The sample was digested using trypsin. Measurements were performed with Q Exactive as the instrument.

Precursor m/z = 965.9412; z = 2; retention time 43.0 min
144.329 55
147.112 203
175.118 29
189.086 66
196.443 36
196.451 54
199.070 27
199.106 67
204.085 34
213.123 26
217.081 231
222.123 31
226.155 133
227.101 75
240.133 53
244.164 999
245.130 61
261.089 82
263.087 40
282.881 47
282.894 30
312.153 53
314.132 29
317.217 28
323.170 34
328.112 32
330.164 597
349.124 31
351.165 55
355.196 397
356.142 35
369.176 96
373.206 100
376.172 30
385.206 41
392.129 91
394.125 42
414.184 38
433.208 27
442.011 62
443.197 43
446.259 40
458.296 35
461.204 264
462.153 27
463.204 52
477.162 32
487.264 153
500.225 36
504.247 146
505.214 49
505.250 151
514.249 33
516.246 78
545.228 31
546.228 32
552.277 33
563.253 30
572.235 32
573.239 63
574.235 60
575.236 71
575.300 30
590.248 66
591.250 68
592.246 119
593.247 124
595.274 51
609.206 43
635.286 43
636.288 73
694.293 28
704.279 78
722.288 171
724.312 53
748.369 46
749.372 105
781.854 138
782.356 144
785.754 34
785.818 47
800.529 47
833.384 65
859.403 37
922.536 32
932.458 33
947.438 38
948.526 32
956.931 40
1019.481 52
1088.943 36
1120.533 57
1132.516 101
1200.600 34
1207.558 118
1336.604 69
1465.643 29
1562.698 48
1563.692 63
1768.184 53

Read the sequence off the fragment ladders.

The 2+ precursor ion, m/z 965.9412, has neutral mass 1929.868 Da.

Starting from water plus a proton (19.018), the y series reads from the C-terminus:
y1 147.112: +128.094 = K
y3 317.217: +170.105 = a gap consistent with A + V, or G + L/I
y4 446.259: +129.042 = E
y5 575.300: +129.041 = E
y7 833.384: +258.084 = perhaps E + E
y8 932.458: +99.074 = V
y9 1019.481: +87.023 = S
y10 1120.533: +101.052 = T
y11 1207.558: +87.025 = S
y12 1336.604: +129.046 = E
y13 1465.643: +129.039 = E
y14 1562.698: +97.055 = P
MH+ - last y ion: 368.18 = residues left unassigned

b ladder (N-terminus first), start = proton (1.007):
b(n) 240.133: +239.126 = residues left unassigned
b(n) 369.176: +129.043 = E
b(n) 595.274: +226.098 = a gap consistent with E + P
b(n) 724.312: +129.038 = E

Combined: <239.126>EPEESTSV<258.084>EE<170.105>K. These steps give only the mass of each gap.

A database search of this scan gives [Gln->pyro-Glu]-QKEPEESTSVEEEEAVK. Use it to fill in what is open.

- [Gln->pyro-Glu]-QK: calculated 239.127, observed 239.126
- EE: calculated 258.085, observed 258.084
- AV: calculated 170.106, observed 170.105
The whole peptide comes to 1929.869 Da, against 1929.868 measured.

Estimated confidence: 99%
Peak identities: y1 147.11, b2-H2O 222.12, b2 240.13, y3 317.22, b3-H2O 351.17, b3 369.18, y4 446.26, y5 575.30, b5 595.27, b6 724.31, y14++ 781.85, y14++ M+1 782.36, y7 833.38, y8 932.46, precursor-H2O++ 956.93, y9 1019.48, y10 1120.53, y11 1207.56, y12 1336.60, y13 1465.64, y14 1562.70, y14 M+1 1563.69